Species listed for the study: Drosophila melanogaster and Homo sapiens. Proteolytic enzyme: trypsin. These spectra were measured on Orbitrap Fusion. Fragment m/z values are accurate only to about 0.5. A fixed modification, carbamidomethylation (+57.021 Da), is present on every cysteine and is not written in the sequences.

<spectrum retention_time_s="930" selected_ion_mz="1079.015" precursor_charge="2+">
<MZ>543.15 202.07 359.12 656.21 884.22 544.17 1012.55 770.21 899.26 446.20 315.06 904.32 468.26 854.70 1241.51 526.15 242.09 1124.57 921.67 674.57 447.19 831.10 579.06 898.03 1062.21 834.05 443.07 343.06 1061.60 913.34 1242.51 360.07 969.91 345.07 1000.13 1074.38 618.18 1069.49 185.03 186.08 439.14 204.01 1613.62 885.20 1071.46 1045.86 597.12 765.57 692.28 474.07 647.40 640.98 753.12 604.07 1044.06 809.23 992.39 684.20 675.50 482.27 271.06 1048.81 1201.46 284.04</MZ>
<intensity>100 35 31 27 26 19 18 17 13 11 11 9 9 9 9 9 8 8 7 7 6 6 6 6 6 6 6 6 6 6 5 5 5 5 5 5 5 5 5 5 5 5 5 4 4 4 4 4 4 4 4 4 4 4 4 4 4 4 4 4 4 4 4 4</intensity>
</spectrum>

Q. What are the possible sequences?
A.
- SNIQTNEETQQNNLPSPSR, 99%

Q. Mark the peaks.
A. 543.15 y5, 202.07 b2, 359.12 y3, 656.21 y6, 884.22 y8, 1012.55 y9, 770.21 b7-NH3 or y7, 899.26 b8-NH3, 446.20 y4, 315.06 b3, 1241.51 y11, 526.15 b5-H2O or y5-NH3, 443.07 b4, 1242.51 y11 iso1, 360.07 y3 iso1, 185.03 b2-NH3, 1613.62 y14, 885.20 y8 iso1